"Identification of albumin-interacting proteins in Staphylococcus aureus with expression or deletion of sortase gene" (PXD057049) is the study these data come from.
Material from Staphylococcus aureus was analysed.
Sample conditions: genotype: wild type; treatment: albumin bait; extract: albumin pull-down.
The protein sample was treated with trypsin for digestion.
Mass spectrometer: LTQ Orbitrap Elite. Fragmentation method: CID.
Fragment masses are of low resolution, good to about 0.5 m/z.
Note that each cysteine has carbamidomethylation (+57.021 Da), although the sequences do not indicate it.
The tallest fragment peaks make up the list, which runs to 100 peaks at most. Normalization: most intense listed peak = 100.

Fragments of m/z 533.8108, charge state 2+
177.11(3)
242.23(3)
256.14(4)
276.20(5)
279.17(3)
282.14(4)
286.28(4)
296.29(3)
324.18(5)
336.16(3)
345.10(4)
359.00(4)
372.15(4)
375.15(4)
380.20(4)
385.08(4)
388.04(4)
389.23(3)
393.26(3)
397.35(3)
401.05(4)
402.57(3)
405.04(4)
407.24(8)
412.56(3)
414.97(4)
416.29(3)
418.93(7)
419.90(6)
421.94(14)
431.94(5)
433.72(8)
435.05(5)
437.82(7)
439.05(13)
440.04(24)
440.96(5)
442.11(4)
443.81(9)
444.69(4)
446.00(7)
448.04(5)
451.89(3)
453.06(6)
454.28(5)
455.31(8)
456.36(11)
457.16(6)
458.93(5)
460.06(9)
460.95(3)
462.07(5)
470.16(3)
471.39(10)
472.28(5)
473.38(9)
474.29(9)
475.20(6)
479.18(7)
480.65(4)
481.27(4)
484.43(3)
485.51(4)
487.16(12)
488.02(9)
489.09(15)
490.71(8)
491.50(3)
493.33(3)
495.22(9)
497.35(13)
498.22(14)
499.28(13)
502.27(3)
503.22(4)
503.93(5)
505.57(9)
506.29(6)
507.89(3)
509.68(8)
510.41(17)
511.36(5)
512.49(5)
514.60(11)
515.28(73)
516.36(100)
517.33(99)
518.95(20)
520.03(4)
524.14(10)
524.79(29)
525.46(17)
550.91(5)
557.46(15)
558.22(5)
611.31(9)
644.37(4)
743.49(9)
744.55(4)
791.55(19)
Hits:
  (pyro)-QLVDATPIVK 90%
PTMs: cyclisation to pyroglutamate on the N-terminus
Bonds covered: 4 of 9
From protein: O-acetyltransferase OatA (oatA, Q99R71)
Peak annotations: [(456.36, "y4"), (557.46, "y5"), (743.49, "y7"), (421.94, "y8++"), (324.18, "b3"), (510.41, "b5"), (611.31, "b6"), (493.33, "b5-NH3"), (296.29, "a3"), (524.79, "precursor-H2O++"), (511.36, "b5 M+1"), (744.55, "y7 M+1")]